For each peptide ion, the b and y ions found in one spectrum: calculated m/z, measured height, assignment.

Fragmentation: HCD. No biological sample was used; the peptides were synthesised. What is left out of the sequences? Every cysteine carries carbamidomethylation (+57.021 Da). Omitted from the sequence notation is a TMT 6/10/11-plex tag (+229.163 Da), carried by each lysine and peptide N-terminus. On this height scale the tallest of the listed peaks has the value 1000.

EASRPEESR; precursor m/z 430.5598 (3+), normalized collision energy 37
pic 617.289 / 1000 y5
pic 430.250 / 810 b2
pic 262.151 / 740 y2
pic 175.119 / 500 y1
pic 359.213 / 320 b1
pic 517.282 / 300 b3
pic 391.194 / 290 y3
pic 514.764 / 290 b7 2+
pic 520.236 / 290 y4
pic 309.148 / 260 y5 2+
pic 337.195 / 260 b4 2+
pic 466.233 / 250 y8 2+
pic 558.280 / 200 b8 2+
pic 450.243 / 180 b6 2+
pic 430.715 / 110 y7 2+

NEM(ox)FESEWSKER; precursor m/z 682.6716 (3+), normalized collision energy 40
pic 175.119 / 1000 y1
pic 473.256 / 850 b2
pic 467.769 / 660 y5 2+
pic 344.213 / 620 b1
pic 575.806 / 460 y7 2+
pic 934.531 / 240 y5
pic 1150.605 / 230 y7
pic 620.291 / 220 b3
pic 713.862 / 220 y9 2+
pic 748.451 / 210 y4
pic 532.290 / 190 y6 2+
pic 1279.648 / 120 y8
pic 304.162 / 110 y2
pic 1063.573 / 100 y6
pic 331.213 / 90 y3 2+
pic 374.729 / 90 y4 2+
pic 896.402 / 90 b5
pic 1426.716 / 90 y9
pic 640.328 / 80 y8 2+
pic 767.360 / 80 b4
pic 871.927 / 40 b10 2+
pic 1112.477 / 40 b7
pic 787.380 / 20 y10 2+
pic 936.448 / 20 b11 2+
pic 983.434 / 20 b6

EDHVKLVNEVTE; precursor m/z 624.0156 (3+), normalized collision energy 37
pic 761.935 / 1000 b9 2+
pic 697.414 / 700 b8 2+
pic 534.316 / 630 b5 2+
pic 590.858 / 590 b6 2+
pic 611.299 / 440 b3
pic 640.392 / 410 b7 2+
pic 249.108 / 400 y2
pic 474.240 / 380 b2
pic 148.060 / 270 y1
pic 306.153 / 250 b3 2+
pic 355.687 / 130 b4 2+
pic 811.469 / 110 b10 2+
pic 710.367 / 100 b4
pic 359.213 / 70 b1

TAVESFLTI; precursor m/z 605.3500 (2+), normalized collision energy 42
pic 717.398 / 1000 b5
pic 630.366 / 690 b4
pic 501.323 / 440 b3
pic 402.255 / 360 b2
pic 233.150 / 320 y2
pic 864.466 / 270 b6
pic 132.102 / 140 y1
pic 331.218 / 130 b1
pic 977.551 / 20 b7

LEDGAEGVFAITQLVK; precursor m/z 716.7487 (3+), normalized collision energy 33
pic 475.344 / 1000 y2
pic 901.446 / 760 b7
pic 376.276 / 740 y1
pic 1000.515 / 730 b8
pic 588.428 / 490 y3
pic 817.534 / 460 y5
pic 716.487 / 400 y4
pic 1218.620 / 320 b10
pic 1147.583 / 200 b9
pic 844.425 / 150 b6
pic 715.382 / 140 b5
pic 930.619 / 90 y6
pic 1331.704 / 70 b11
pic 587.324 / 60 b3
pic 644.345 / 60 b4
pic 472.297 / 20 b2

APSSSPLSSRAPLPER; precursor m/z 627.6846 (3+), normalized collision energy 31
pic 790.923 / 1000 y15 2+
pic 853.967 / 810 b15 2+
pic 175.119 / 510 y1
pic 301.207 / 440 b1
pic 740.920 / 400 b13 2+
pic 659.356 / 240 b5
pic 600.333 / 220 b10 2+
pic 611.351 / 180 y5
pic 682.388 / 170 y6
pic 635.851 / 80 b11 2+
pic 401.214 / 70 y3
pic 869.493 / 70 b7
pic 572.324 / 40 b4
pic 611.849 / 40 y11 2+
pic 742.397 / 30 y14 2+
pic 463.264 / 20 y8 2+
pic 655.365 / 20 y12 2+
pic 684.378 / 20 b12 2+
pic 698.881 / 20 y13 2+
pic 956.525 / 20 b8
pic 306.179 / 10 y5 2+
pic 485.292 / 10 b3
pic 789.446 / 10 b14 2+
pic 1043.557 / 10 b9

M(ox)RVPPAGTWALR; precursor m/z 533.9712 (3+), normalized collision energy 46
pic 175.119 / 1000 y1
pic 968.531 / 960 y9
pic 871.478 / 940 y8
pic 774.426 / 520 y7
pic 703.389 / 440 y6
pic 545.319 / 220 y4
pic 359.240 / 200 y3
pic 1067.600 / 190 y10
pic 612.354 / 160 y11 2+
pic 484.769 / 140 y9 2+
pic 646.367 / 110 y5
pic 267.157 / 90 b2 2+
pic 436.243 / 90 y8 2+
pic 288.203 / 70 y2

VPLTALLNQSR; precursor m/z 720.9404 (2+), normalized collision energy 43
pic 329.239 / 1000 b1
pic 1112.642 / 910 y10
pic 175.119 / 270 y1
pic 711.460 / 220 b5
pic 902.505 / 160 y8
pic 824.544 / 130 b6
pic 617.337 / 110 y5
pic 801.458 / 110 y7
pic 504.252 / 100 y4
pic 640.423 / 90 b4
pic 390.210 / 80 y3
pic 730.421 / 80 y6
pic 262.151 / 70 y2
pic 539.375 / 70 b3
pic 1015.589 / 70 y9
pic 426.291 / 40 b2
pic 937.628 / 20 b7

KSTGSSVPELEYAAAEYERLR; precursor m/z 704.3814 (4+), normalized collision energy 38
pic 553.335 / 1000 b7 2+
pic 503.800 / 750 b6 2+
pic 666.382 / 750 b9 2+
pic 787.445 / 430 b11 2+
pic 175.119 / 340 y1
pic 855.428 / 320 y14 2+
pic 621.317 / 230 y10 2+
pic 722.924 / 210 b10 2+
pic 222.656 / 180 y3 2+
pic 460.284 / 160 b5 2+
pic 742.381 / 160 y12 2+
pic 368.709 / 150 y5 2+
pic 1105.662 / 130 b7
pic 288.203 / 110 y2
pic 1006.593 / 90 b6
pic 1007.527 / 80 y8
pic 294.218 / 70 b1 2+
pic 685.839 / 70 y11 2+
pic 388.258 / 60 b3 2+
pic 416.768 / 60 b4 2+
pic 444.304 / 60 y3
pic 736.410 / 60 y5
pic 806.902 / 60 y13 2+
pic 936.490 / 60 y7
pic 1078.564 / 60 y9
pic 468.749 / 50 y7 2+
pic 337.734 / 40 b2 2+
pic 570.621 / 40 y14 3+
pic 587.428 / 40 b1
pic 865.453 / 40 y6
pic 880.802 / 40 b20 3+
pic 904.963 / 40 y15 2+
pic 1020.505 / 40 y18 2+
pic 1241.627 / 40 y10
pic 433.230 / 30 y6 2+
pic 601.861 / 30 b8 2+
pic 843.108 / 30 b19 3+
pic 868.977 / 30 b12 2+
pic 904.496 / 30 b13 2+
pic 1114.545 / 30 y20 2+
pic 573.347 / 20 y4
pic 991.995 / 20 y17 2+
pic 1071.029 / 20 y19 2+
pic 360.193 / 10 y9 3+
pic 1370.670 / 10 y11

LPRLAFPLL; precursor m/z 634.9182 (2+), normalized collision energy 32
pic 569.371 / 1000 b8 2+
pic 512.829 / 650 b7 2+
pic 342.239 / 550 y3
pic 343.254 / 520 b1
pic 464.303 / 420 b6 2+
pic 926.582 / 320 y8
pic 927.598 / 310 b6
pic 390.768 / 100 b5 2+
pic 489.307 / 90 y4
pic 245.186 / 80 y2
pic 355.250 / 40 b4 2+
pic 780.529 / 40 b5
pic 132.102 / 30 y1
pic 1137.735 / 20 b8
pic 463.795 / 10 y8 2+
pic 709.492 / 10 b4

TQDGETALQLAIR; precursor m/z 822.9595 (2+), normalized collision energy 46
pic 175.119 / 1000 y1
pic 574.303 / 620 b3
pic 760.367 / 470 b5
pic 932.452 / 430 b7
pic 331.218 / 370 b1
pic 861.415 / 370 b6
pic 631.325 / 250 b4
pic 459.276 / 230 b2
pic 1071.616 / 190 y10
pic 359.240 / 150 y3
pic 288.203 / 130 y2
pic 472.324 / 120 y4
pic 1045.536 / 120 b8
pic 885.552 / 90 y8
pic 600.383 / 60 y5
pic 784.504 / 60 y7
pic 713.467 / 50 y6
pic 1173.595 / 40 b9
pic 1186.643 / 20 y11

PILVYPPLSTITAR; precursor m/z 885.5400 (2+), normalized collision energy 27
pic 815.523 / 1000 b5
pic 955.557 / 920 y9
pic 652.460 / 890 b4
pic 553.391 / 680 b3
pic 1118.620 / 520 y10
pic 440.307 / 450 b2
pic 1217.689 / 240 y11
pic 1330.773 / 170 y12
pic 175.119 / 130 y1
pic 858.504 / 60 y8
pic 1443.857 / 40 y13
pic 347.204 / 30 y3
pic 912.576 / 20 b6
pic 1122.712 / 20 b8
pic 1423.876 / 20 b11
pic 246.156 / 10 y2
pic 561.336 / 10 y5

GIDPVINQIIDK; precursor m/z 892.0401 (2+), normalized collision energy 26
pic 515.303 / 1000 b3
pic 1268.778 / 710 y9
pic 376.276 / 320 y1
pic 1407.804 / 180 b11
pic 824.508 / 80 b6
pic 959.572 / 70 y6
pic 400.276 / 60 b2
pic 491.303 / 60 y2
pic 604.387 / 60 y3
pic 711.424 / 50 b5
pic 1072.656 / 50 y7
pic 1383.804 / 50 y10
pic 1179.693 / 40 b9
pic 717.471 / 30 y4
pic 845.529 / 30 y5
pic 938.551 / 30 b7
pic 1066.609 / 30 b8
pic 1292.778 / 30 b10
pic 287.192 / 20 b1
pic 634.892 / 20 y9 2+

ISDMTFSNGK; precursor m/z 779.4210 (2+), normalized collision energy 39
pic 545.313 / 1000 b3
pic 376.276 / 490 y1
pic 343.254 / 450 b1
pic 634.372 / 380 y4
pic 433.297 / 340 y2
pic 1215.588 / 300 y9
pic 777.401 / 290 b5
pic 547.340 / 280 y3
pic 676.354 / 250 b4
pic 781.441 / 250 y5
pic 430.286 / 240 b2
pic 882.488 / 230 y6
pic 1013.529 / 230 y7
pic 924.470 / 130 b6
pic 1125.545 / 100 b8
pic 1011.502 / 90 b7
pic 1128.556 / 90 y8